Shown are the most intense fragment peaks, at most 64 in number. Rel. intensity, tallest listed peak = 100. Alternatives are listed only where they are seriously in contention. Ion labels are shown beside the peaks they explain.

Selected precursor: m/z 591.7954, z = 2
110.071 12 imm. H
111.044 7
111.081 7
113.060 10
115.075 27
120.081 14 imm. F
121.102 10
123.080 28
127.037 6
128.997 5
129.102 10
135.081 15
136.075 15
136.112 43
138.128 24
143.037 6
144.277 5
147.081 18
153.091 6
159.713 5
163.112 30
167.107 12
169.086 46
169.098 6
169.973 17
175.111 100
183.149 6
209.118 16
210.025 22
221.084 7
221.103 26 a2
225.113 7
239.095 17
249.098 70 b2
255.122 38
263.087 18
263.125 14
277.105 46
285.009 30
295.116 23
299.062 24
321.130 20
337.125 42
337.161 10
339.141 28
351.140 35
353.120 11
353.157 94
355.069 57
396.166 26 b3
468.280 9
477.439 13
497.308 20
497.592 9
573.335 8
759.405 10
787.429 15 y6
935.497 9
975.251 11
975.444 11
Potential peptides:
1. (pyro)-QHFLQEELR, 0.75
2. none of these, 0.25
Neutral mass: 1181.576 Da

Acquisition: Organism of origin: Synechococcus elongatus PCC 7942 = FACHB-805. The study looks for two-component signaling proteins in Synechococcus elongatus PCC 7942 that may sense sugar or energy status, using a strain engineered to export sucrose (CscB-SPS). Proximity labeling with APEX2 fused to RpaA, CikB, ManS or NblS mapped the protein interactors of each factor against the parent strain without the fusion. The runs here are combined search outputs for each bait-versus-control comparison. Conditions of this sample: strain: PCC 7942; material: cells; genotype: sucrose export strain (CscB-SPS); extract: streptavidin-enriched biotinylated proteins; comparison: RpaA-APEX2 bait versus parent strain without fusion. Proteolysis was carried out with trypsin. The peptides were measured on Q Exactive. The software merged each recognised isotope cluster into one peak at charge 1.